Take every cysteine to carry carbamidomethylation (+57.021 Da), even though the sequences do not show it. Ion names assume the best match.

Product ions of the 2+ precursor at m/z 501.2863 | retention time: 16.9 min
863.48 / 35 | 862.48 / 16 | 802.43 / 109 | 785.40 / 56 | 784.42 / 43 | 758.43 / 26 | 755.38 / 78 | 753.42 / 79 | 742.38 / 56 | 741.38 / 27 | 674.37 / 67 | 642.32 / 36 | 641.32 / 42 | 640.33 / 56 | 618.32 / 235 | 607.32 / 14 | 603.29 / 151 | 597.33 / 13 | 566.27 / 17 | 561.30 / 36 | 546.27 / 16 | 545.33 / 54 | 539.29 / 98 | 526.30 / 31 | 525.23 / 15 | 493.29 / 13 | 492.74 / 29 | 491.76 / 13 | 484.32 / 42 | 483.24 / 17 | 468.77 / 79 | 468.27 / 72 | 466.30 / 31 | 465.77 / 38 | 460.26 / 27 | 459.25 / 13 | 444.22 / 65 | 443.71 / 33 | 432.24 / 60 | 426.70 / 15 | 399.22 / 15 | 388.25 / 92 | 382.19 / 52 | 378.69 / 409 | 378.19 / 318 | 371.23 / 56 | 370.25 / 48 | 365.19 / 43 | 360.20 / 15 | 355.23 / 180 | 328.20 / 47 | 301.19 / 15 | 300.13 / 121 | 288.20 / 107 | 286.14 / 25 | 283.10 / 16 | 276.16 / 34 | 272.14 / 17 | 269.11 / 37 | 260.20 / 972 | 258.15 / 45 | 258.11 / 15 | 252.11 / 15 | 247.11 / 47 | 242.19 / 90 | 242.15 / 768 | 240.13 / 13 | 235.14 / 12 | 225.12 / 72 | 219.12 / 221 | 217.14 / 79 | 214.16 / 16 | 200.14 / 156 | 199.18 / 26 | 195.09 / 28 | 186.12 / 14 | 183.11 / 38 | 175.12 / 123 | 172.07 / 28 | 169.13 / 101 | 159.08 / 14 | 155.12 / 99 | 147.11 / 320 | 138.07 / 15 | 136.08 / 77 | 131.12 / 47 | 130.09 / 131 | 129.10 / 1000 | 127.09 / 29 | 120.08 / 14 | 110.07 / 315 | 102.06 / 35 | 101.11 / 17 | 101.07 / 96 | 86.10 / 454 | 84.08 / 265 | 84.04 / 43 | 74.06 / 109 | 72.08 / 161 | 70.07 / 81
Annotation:
Imm-E-18 84.04
Imm-K-17 84.08
Imm-L/I 86.10
Imm-Q 101.07
Imm-K 101.11
Imm-E 102.06
y1-18 129.10
y1-17 130.09
y1 147.11
b2-17 183.11
b2 200.14
y2-18 242.19
y2 260.20
LGD internal 286.14
b3 328.20
y4 432.24
y8(2+) 465.77
y5 545.33
y6 674.37
b7 742.38
y7-18 784.42
y7-17 785.40
y7 802.43
Sequence: AKQELGDIK (99%)
Mods: none | Molecular formula: C43H76N12O15 | Error: +2.7 ppm | Bond coverage: 7 of 8 | Protein: Phospholipase A-2-activating protein (100122476, A0A7M7G7F3) | Protein's organism: Nasonia vitripennis | Order taken from the database: G6-D7

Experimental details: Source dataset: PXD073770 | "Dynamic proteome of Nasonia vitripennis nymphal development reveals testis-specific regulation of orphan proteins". Source species: Nasonia vitripennis. Digestion protease: trypsin. Instrument used: Q Exactive HF.